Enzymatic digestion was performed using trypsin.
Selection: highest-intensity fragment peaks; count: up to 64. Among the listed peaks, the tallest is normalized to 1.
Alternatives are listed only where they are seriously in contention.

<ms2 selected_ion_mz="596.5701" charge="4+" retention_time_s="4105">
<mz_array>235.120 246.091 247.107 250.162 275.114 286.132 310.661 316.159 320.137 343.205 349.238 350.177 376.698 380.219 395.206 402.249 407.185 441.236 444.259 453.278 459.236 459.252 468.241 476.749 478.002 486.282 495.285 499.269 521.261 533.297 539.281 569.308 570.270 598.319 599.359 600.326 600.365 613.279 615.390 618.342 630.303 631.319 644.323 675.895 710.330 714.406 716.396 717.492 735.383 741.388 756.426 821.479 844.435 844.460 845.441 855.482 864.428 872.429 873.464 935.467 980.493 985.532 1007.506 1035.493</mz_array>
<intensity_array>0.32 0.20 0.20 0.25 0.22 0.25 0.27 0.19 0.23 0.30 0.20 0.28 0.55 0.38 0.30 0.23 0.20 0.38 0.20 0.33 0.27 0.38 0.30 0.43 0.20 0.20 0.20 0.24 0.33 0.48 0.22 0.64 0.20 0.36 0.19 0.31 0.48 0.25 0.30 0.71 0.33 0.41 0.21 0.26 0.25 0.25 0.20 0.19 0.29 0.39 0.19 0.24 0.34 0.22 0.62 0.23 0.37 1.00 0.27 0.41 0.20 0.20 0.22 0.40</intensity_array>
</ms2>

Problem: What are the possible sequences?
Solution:
1) MNIRDLEYLVALAEHRHFR (very high, 99%)

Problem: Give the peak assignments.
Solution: 459.252 is y3; 441.236 is y6++; 476.749 is y7++; 533.297 is y8++; 618.342 is y10++; 756.426 is y12++; 246.091 is b2; 630.303 is b5; 872.429 is b7; 1035.493 is b8; 716.396 is b12++; 598.319 is y4-NH3; 735.383 is y5-NH3; 864.428 is y6-NH3; 935.467 is y7-NH3; 468.241 is y7-NH3++; 613.279 is b5-NH3; 844.435 is a7; 1007.506 is a8

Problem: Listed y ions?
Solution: y3, y6, y7, y8, y10 and y12.

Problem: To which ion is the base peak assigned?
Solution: Identity of m/z 872.429: b7 - the first 7 residues (MNIRDLE), charge 1+.